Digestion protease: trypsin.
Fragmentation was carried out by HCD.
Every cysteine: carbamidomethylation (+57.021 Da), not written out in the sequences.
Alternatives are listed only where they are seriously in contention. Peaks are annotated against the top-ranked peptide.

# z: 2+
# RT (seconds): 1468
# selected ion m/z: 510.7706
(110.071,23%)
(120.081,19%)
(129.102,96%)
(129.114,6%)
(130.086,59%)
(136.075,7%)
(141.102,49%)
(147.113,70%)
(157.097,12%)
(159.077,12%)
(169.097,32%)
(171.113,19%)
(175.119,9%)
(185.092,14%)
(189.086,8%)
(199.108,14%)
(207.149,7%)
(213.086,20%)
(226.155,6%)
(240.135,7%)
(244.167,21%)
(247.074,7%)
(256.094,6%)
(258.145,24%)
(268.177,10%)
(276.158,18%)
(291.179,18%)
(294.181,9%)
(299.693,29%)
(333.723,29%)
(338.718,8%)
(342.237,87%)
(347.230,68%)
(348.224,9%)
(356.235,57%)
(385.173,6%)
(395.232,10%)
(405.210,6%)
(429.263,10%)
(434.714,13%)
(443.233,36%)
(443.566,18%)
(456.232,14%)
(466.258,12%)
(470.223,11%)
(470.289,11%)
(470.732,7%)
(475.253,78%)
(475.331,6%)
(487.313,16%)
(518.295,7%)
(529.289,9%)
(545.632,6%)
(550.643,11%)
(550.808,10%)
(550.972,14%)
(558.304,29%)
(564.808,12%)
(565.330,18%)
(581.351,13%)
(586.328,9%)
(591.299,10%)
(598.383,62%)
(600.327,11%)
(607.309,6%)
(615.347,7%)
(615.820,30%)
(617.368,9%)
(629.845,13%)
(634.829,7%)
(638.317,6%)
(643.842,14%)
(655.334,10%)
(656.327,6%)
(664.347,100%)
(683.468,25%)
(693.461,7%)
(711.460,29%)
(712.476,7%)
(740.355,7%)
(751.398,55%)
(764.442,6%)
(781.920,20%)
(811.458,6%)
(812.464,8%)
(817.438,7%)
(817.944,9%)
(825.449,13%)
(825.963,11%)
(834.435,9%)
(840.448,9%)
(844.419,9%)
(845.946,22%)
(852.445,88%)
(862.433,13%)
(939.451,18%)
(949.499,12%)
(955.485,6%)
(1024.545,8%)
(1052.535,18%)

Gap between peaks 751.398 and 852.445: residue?
Delta = 101.047; match: threonine (T) (residue mass 101.048).

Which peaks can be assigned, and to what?
147.113 y(1) +K, 294.181 y(2) +F, 395.232 y(3) +T, 565.330 y(5) +VA, 751.398 y(7) +GE, 852.445 y(8) +T, 949.499 y(9) +P, 475.253 y(9)²⁺, 169.097 b(2) +AP, 129.102 y(1)-H2O, 130.086 y(1)-NH3, 834.435 y(8)-H2O, 141.102 a(2), 385.173 PTGE internal, 120.081 imm(F)

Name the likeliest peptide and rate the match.
* APTGEVATFK - 0.99

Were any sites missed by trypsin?
No, none.

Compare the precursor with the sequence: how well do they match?
Since the calculated m/z is 510.7717, the error works out to -2.1 ppm.

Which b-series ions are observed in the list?
b2.

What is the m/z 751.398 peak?
m/z 751.398 is due to y(7), that is, the last 7 residues (GEVATFK), charge 1+.